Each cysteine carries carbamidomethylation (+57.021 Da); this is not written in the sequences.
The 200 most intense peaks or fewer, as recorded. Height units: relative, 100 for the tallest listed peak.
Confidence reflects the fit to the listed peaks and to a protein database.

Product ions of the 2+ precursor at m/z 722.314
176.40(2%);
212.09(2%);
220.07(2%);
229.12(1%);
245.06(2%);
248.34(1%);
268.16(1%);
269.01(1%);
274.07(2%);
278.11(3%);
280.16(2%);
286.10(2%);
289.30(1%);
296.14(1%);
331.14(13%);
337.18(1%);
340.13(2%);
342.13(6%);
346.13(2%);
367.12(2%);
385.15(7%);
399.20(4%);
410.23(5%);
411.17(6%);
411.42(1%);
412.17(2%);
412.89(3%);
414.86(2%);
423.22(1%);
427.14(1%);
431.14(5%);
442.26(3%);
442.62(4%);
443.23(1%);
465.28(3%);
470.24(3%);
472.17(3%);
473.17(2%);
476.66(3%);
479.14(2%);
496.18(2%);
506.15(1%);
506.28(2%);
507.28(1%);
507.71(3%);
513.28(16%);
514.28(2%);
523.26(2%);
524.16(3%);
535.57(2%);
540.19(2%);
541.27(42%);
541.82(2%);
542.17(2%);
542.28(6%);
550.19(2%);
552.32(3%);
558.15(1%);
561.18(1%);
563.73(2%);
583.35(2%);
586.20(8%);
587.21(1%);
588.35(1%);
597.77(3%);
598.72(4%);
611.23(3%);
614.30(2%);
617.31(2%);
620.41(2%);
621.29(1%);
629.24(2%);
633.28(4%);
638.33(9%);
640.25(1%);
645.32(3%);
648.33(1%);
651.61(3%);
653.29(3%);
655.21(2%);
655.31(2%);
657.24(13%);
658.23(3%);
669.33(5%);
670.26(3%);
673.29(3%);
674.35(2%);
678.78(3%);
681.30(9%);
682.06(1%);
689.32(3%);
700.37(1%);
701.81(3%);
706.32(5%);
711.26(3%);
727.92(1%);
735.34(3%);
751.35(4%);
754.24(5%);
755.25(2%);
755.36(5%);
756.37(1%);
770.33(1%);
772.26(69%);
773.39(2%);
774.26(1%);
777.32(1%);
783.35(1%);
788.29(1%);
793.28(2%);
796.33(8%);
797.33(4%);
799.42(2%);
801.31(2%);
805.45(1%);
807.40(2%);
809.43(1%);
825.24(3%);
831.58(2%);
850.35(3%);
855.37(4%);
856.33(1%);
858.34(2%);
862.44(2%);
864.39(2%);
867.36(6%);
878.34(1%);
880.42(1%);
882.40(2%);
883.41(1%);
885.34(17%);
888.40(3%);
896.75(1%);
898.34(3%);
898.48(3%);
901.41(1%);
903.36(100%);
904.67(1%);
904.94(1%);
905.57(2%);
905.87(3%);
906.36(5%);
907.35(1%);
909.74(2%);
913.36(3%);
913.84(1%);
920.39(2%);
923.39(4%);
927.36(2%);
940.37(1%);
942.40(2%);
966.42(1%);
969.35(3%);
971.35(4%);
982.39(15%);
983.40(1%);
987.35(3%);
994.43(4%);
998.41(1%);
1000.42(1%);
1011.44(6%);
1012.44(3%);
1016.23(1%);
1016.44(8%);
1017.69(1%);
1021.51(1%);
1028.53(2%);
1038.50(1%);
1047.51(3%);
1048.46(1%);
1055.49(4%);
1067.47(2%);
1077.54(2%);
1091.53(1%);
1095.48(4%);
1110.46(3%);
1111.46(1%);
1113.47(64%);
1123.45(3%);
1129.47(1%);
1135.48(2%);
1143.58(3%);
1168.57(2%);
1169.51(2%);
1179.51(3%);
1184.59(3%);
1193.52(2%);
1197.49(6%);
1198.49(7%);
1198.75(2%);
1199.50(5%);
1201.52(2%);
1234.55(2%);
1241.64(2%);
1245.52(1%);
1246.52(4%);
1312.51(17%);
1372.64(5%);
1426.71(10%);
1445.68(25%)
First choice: AQMPLPDEEDADL
Chance of being right: 0.99
Also possible: -
Modified residues: none | Monoisotopic mass: 1442.6235 Da | Backbone bonds with an ion: 8 of 12 | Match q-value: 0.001 | Protein match: GTP-binding nuclear protein (PDIGIT_LOCUS12850, A0A9W4URA1) | Protein positions: 205-217 | Taxon: Periconia digitata | Measured neutral mass: 1442.613 Da | Specificity: one end was not made by the enzyme | Residues whose order the peaks leave open: A1-M3, D7-E8, D10-A11
Matched peaks: y8 at 903.36, y10 at 1113.47, b5 at 541.27, y8-H2O at 885.34, b12 at 1312.51, a5 at 513.28, int. PDEEDA at 657.24, b3 at 331.14, int. PLPDEE at 681.30, b6 at 638.33, y9 at 1016.44, int. PDEED at 586.20, b11 iso1 at 1198.49, b9 at 1011.44, b11 at 1197.49, b4-NH3 at 411.17, b5 iso1 at 542.28, b11 iso2 at 1199.50, b9-NH3 at 994.43, y10-H2O at 1095.48, b9 iso1 at 1012.44, b7-H2O at 735.34, b11-H2O at 1179.51, int. PDEEDA iso1 at 658.23, a5 iso1 at 514.28, b8 at 882.40, a11 at 1169.51, b5-H2O at 523.26, b8-H2O at 864.39, y2-H2O at 229.12, b6-NH3 at 621.29, int. PLPD at 423.22, b8 iso1 at 883.41, y9-H2O at 998.41, int. PDEED iso1 at 587.21, y7-H2O at 788.29

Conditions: The material is from Periconia digitata. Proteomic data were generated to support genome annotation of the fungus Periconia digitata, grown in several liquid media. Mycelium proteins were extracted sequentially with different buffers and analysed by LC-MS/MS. Experimental condition: strain: Y3 (CNCM I-4278); material: mycelium. For digestion, trypsin was used. Data acquired on timsTOF Pro.